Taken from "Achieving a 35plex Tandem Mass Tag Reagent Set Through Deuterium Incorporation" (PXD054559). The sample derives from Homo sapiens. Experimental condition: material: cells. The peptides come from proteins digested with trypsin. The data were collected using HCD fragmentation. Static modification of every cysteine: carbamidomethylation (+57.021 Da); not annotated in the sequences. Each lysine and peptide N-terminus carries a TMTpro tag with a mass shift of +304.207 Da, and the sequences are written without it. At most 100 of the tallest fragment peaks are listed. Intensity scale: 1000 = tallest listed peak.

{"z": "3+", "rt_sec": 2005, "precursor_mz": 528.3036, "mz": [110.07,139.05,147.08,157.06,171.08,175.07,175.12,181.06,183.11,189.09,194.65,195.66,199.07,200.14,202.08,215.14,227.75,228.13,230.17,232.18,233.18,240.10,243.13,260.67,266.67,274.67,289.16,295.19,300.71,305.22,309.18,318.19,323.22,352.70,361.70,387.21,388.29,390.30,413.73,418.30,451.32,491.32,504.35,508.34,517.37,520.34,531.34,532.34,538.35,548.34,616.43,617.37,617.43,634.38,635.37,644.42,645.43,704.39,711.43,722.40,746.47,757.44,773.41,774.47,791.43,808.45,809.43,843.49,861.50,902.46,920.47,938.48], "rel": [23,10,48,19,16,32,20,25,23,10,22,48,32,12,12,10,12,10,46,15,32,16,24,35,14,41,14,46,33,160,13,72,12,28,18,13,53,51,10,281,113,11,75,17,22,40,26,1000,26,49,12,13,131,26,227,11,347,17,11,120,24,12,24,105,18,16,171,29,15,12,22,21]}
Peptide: LNLESSN(-17.03)SK (prob. 0.75) or other (prob. 0.25)
Neutral mass: 1581.889 Da
Ion assignments: {"y1 +K": 451.32, "y2 +S": 538.35, "y3 +N(-17.03)": 635.37, "y3^2+": 318.19, "y4 +S": 722.40, "y4^2+": 361.70, "y5 +S": 809.43, "y6 +E": 938.48, "b1 +L": 418.30, "b2 +N": 532.34, "b3 +L": 645.43, "b4 +E": 774.47, "b5 +S": 861.50, "y2-H2O": 520.34, "y2-H2O^2+": 260.67, "y3-H2O^2+": 309.18, "y4-H2O": 704.39, "y4-H2O^2+": 352.70, "y5-H2O": 791.43, "y6-H2O": 920.47, "b4-NH3": 757.44, "b5-H2O": 843.49, "a1": 390.30, "a2": 504.35, "a3": 617.43, "a4": 746.47, "int. SS-CO": 147.08, "int. SS-H2O": 157.06, "int. SS": 175.07, "int. NL-CO": 200.14, "int. LE-CO": 215.14, "int. NL": 228.13, "int. LE": 243.13, "intact tag": 305.22}